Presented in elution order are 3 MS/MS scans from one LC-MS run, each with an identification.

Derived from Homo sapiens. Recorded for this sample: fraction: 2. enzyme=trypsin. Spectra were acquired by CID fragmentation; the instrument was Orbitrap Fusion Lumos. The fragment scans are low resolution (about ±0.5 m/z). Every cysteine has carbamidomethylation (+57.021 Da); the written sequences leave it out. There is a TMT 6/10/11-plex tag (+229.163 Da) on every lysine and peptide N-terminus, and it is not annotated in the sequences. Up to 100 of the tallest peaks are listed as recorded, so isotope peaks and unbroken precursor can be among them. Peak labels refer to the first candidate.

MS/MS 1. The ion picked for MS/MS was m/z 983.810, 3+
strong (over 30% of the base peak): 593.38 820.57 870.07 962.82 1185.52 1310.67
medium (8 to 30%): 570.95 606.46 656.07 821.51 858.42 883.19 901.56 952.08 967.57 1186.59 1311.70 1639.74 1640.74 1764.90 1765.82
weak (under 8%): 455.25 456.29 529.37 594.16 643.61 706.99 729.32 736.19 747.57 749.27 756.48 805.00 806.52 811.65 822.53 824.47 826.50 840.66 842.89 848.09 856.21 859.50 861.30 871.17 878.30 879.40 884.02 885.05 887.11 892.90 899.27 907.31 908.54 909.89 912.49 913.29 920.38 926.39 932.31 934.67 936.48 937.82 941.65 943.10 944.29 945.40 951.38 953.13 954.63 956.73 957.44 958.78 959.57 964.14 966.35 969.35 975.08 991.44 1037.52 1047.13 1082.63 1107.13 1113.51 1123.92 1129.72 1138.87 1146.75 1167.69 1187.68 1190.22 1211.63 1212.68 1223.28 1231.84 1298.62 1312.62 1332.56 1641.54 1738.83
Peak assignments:
529.37: b3
570.95: b9++
593.38: y11++
606.46: b10++
656.07: b11++
729.32: b5
749.27: y7
820.57: y15++
858.42: b6
859.50: b6 iso1
870.07: y16++
878.30: y8
879.40: y8 iso1
883.19: b15++
991.44: y9
1185.52: y11
1186.59: y11 iso1
1211.63: b10
1212.68: b10 iso1
1298.62: y12
1310.67: b11
1311.70: b11 iso1
1639.74: y15
1640.74: y15 iso1
1738.83: y16
1764.90: b15
1765.82: b15 iso1
ID: EVAAEEPNAAVPDEIPPLEGDEDASR
Confidence: probable, 90%
Formula: C122[13C]4H198N31[15N]O49; Calculated monoisotopic mass: 2948.4090 Da; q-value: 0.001; Measured neutral mass: 2948.408 Da

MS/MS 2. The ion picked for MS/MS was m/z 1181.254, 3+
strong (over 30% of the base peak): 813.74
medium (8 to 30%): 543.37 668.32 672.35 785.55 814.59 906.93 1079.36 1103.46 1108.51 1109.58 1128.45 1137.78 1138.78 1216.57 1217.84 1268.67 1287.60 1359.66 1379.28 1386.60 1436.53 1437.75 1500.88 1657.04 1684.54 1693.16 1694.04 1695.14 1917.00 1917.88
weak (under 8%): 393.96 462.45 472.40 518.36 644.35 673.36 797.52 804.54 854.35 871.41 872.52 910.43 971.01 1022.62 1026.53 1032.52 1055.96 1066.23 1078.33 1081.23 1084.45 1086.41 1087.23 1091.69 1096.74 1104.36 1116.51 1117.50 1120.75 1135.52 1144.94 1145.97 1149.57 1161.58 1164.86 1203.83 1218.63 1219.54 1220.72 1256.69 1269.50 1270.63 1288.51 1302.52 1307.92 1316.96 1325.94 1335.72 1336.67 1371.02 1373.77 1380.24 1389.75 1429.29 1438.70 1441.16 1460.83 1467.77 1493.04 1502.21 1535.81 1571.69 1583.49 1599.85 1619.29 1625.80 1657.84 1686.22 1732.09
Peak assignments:
472.40: b4
543.37: b5
668.32: y5
672.35: b6
673.36: b6 iso1
785.55: b7
797.52: y6
813.74: y19+++ or y11++
872.52: b8
906.93: y13++
910.43: y7
971.01: y14++
1032.52: b9
1103.46: b10
1104.36: b10 iso1
1108.51: y9
1109.58: y9 iso1
1128.45: y17++ or b19-H2O++
1137.78: b19++
1216.57: b11
1217.84: b20++
1268.67: y10
1269.50: y10 iso1
1287.60: b12
1288.51: b12 iso1
1335.72: y21++
1379.28: y22++
1386.60: b13
1437.75: b24++
1535.81: y25++
1583.49: b26++
1599.85: y27++
1625.80: y11
1684.54: b28++
1917.00: b18
ID: GGGAAEISCALAVSQEADKCPTLEQYAMR
Confidence: secure, 99%
Formula: C143[13C]8H247N39[15N]2O50S3; Calculated monoisotopic mass: 3540.7417 Da; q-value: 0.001; Measured neutral mass: 3540.740 Da

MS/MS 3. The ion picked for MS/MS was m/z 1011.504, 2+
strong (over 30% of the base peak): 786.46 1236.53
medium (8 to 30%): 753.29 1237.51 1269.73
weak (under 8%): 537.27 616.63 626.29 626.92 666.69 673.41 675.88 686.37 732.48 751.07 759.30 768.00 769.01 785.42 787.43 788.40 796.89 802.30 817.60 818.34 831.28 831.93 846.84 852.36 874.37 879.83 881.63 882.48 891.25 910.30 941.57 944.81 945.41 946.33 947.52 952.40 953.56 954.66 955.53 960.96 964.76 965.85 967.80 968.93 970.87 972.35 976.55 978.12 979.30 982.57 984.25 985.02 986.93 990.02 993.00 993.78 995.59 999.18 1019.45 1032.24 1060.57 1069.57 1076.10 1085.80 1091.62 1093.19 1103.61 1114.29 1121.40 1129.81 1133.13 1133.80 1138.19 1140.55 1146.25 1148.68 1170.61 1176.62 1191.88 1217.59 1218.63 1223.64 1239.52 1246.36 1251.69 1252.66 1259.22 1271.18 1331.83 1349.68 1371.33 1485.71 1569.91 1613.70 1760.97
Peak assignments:
537.27: y4
673.41: b5
753.29: y6
786.46: b6
787.43: b6 iso1
852.36: y7
953.56: y8
954.66: y8 iso1
1069.57: b8
1170.61: b9
1236.53: y10
1237.51: y10 iso1
1251.69: b10-H2O
1252.66: b10-H2O iso1
1269.73: b10
1349.68: y11
1485.71: b12
ID: ASGDLIPWTVSEQFQD
Confidence: secure, 99%
Formula: C88[13C]4H137N20[15N]O30; Calculated monoisotopic mass: 2020.9945 Da; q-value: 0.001; Measured neutral mass: 2020.993 Da